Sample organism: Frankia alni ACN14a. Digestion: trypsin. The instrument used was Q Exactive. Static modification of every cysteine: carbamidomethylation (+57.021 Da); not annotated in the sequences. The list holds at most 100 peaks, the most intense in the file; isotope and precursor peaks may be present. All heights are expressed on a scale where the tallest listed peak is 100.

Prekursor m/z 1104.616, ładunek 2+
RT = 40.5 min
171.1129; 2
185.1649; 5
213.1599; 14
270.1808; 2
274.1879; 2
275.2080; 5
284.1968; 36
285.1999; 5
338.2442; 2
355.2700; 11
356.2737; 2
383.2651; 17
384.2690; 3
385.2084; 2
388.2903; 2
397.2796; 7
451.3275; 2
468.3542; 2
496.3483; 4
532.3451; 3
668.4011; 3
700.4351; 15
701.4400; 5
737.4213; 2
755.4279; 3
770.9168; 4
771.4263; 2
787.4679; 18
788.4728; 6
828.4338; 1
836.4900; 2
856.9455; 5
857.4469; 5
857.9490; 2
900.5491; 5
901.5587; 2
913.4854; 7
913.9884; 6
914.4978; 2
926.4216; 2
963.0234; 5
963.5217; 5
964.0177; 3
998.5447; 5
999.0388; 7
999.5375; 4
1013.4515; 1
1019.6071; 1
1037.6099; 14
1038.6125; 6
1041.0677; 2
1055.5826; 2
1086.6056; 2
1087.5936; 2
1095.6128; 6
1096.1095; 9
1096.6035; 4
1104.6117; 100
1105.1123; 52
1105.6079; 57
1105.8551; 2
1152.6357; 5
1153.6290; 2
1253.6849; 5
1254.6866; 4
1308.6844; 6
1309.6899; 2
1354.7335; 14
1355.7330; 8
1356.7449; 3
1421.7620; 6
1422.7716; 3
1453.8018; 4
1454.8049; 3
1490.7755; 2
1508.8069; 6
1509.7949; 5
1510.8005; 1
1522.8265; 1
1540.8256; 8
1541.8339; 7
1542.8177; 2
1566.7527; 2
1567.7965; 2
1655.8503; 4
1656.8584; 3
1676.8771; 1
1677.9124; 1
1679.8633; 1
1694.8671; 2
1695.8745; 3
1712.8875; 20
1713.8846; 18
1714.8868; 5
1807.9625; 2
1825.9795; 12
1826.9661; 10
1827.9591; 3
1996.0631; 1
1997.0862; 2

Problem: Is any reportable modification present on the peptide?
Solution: Modifications to report: none.

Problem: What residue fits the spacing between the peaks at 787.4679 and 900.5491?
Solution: Peak-to-peak difference 113.0812; matches leucine or isoleucine (L/I), residue mass 113.0841.

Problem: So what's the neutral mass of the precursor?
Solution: 2207.217 Da, where the mass equals 2 times (m/z − 1.00728).

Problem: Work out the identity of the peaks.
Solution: 275.2080 [y2 +KK], 388.2903 [y3 +I], 532.3451 [y5 +GS], 700.4351 [y7 +PA], 787.4679 [y8 +S], 900.5491 [y9 +I], 1037.6099 [y10 +H], 1152.6357 [y11 +D], 1253.6849 [y12 +T], 1354.7335 [y13 +T], 1453.8018 [y14 +V], 1540.8256 [y15 +S], 770.9168 [y15++], 1655.8503 [y16 +D], 828.4338 [y16++], 1712.8875 [y17 +G], 856.9455 [y17++], 1825.9795 [y18 +L], 913.4854 [y18++], 963.0234 [y19++ +V], 1996.0631 [y20 +A], 998.5447 [y20++], 213.1599 [b2 +VL], 284.1968 [b3 +A], 383.2651 [b4 +V], 496.3483 [b5 +L], 668.4011 [b7 +GD], 755.4279 [b8 +S], 1308.6844 [b13], 1421.7620 [b14 +I], 1508.8069 [b15 +S], 1676.8771 [b17 +PA], 1019.6071 [y10-H2O], 1522.8265 [y15-H2O], 1694.8671 [y17-H2O], 1807.9625 [y18-H2O], 737.4213 [b8-H2O], 836.4900 [b9-H2O], 1490.7755 [b15-H2O], 185.1649 [a2], 355.2700 [a4], 468.3542 [a5], 1095.6128 [prec-H2O++], 1096.1095 [prec-NH3++], 1104.6117 [prec++], 171.1129 [int(AV)], 270.1808 [int(VLG)], 385.2084 [int(VLGD)], 397.2796 [int(LAVL)], 285.1999 [b3 M+1], 356.2737 [a4 M+1], 384.2690 [b4 M+1], 701.4400 [y7 M+1], 788.4728 [y8 M+1], 857.4469 [y17++ M+1], 857.9490 [y17++ M+2], 901.5587 [y9 M+1], 913.9884 [y18++ M+1], 914.4978 [y18++ M+2], 963.5217 [y19++ M+1], 964.0177 [y19++ M+2], 999.0388 [y20++ M+1], 999.5375 [y20++ M+2], 1038.6125 [y10 M+1], 1096.6035 [prec-NH3++ M+1], 1105.1123 [prec++ M+1], 1105.6079 [prec++ M+2], 1153.6290 [y11 M+1], 1254.6866 [y12 M+1], 1309.6899 [b13 M+1], 1355.7330 [y13 M+1], 1356.7449 [y13 M+2], 1422.7716 [b14 M+1], 1454.8049 [y14 M+1], 1541.8339 [y15 M+1], 1656.8584 [y16 M+1], 1695.8745 [y17-H2O M+1], 1713.8846 [y17 M+1], 1714.8868 [y17 M+2]

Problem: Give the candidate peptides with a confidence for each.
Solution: {"VLAVLGDSVTTDHISPAGSIKK": "99%"}

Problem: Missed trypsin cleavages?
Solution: Missed cleavages: 1; C-terminal to K21.

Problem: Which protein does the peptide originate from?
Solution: Aconitate hydratase A (acnA, Q0RP21), residues 705 to 726.

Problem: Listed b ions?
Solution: b2, b3, b4, b5, b7, b8, b13, b14, b15 and b17.